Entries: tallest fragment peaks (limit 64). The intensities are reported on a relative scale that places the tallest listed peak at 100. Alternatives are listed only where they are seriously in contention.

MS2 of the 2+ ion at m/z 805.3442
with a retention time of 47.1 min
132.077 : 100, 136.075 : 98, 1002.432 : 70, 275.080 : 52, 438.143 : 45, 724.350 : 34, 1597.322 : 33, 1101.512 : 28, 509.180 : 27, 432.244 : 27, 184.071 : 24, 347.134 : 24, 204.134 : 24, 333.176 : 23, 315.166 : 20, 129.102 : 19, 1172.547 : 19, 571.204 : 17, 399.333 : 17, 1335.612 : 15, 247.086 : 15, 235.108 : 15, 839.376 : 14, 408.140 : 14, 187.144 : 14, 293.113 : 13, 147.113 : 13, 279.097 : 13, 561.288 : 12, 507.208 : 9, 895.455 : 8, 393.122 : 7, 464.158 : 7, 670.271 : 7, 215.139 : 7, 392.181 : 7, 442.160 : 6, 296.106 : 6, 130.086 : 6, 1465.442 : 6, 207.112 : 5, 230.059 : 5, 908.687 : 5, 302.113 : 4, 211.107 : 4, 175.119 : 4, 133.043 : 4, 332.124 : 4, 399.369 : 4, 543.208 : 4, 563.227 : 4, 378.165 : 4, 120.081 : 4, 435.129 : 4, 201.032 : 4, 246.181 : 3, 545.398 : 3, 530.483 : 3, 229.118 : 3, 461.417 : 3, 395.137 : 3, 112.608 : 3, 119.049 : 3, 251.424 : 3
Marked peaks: 129.102 [y1-H2O]; 130.086 [y1-NH3]; 133.043 [imm. C(cam)]; 136.075 [imm. Y]; 147.113 [y1]; 204.134 [y2]; 207.112 [internal YA-CO]; 211.107 [internal EV-H2O]; 229.118 [internal EV]; 235.108 [internal YA]; 247.086 [a2]; 275.080 [b2]; 279.097 [internal YD]; 293.113 [internal YE]; 315.166 [y3-H2O]; 333.176 [y3]; 378.165 [internal VYD]; 392.181 [internal YEV]; 395.137 [internal C(+57.02)YA]; 408.140 [internal DYE]; 432.244 [y4]; 438.143 [b3]; 442.160 [internal YDY]; 507.208 [internal DYEV]; 509.180 [b4]; 561.288 [y5]; 571.204 [internal YDYE]; 724.350 [y6]; 839.376 [y7]; 1002.432 [y8]; 1101.512 [y9]; 1172.547 [y10]; 1335.612 [y11]
Proposed peptide: (+57.02)-GC(+57.02)YAVYDYEVEGK
How sure: probable
Calculated monoisotopic mass: 1608.6766 Da | Precursor error: -1.7 ppm | Explained intensity: 68% | Bond coverage: 11 of 12 | Protein match: Cofilin, actophorin, putative (G4LX89) | Protein positions: 65-77 | Taxon: Schistosoma mansoni

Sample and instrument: The biological material was derived from Schistosoma mansoni. Conditions of this sample: material: esophageal fragment of adult worm; time: adult, 45 days after mouse infection. For digestion, trypsin was used. Instrument of acquisition: Q Exactive HF.